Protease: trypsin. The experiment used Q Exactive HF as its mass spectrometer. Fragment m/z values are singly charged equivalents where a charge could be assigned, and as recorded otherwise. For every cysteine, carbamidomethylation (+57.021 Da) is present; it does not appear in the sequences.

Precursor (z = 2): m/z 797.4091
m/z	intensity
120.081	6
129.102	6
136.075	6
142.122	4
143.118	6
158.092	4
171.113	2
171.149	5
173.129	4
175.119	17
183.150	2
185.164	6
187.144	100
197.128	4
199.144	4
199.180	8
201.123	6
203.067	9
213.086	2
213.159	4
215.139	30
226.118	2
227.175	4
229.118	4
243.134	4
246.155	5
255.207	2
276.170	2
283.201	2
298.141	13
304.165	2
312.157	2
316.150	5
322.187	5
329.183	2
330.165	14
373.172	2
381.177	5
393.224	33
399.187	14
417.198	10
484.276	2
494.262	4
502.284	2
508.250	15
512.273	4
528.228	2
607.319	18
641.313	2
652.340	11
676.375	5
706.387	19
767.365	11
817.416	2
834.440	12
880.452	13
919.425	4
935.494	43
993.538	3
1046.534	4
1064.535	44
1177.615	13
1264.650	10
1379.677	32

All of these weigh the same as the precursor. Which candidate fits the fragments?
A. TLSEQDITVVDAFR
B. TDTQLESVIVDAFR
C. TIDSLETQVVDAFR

The answer is TIDSLETQVVDAFR, option C.

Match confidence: very high
Fragment assignments: 187.144 = a2; 1064.535 = y9; 935.494 = y8; 393.224 = y3; 1379.677 = y12; 215.139 = b2; 706.387 = y6; 607.319 = y5; 175.119 = y1; 508.250 = y4; 330.165 = b3; 399.187 = b4-18; 298.141 = internal IDS-18; 1177.615 = y10; 834.440 = y7; 1264.650 = y11; 417.198 = b4; 203.067 = internal DS; 120.081 = imm F; 201.123 = internal SL; 316.150 = internal IDS; 171.149 = internal VV-28; 322.187 = y2; 199.144 = internal VV; 243.134 = internal LE; 197.128 = b2-18; 1046.534 = y9-18; 173.129 = internal SL-28; 229.118 = internal ID; 158.092 = y1-17; 512.273 = b5-18; 817.416 = y7-17; 329.183 = internal TQV; 312.157 = b3-18; 641.313 = b6-18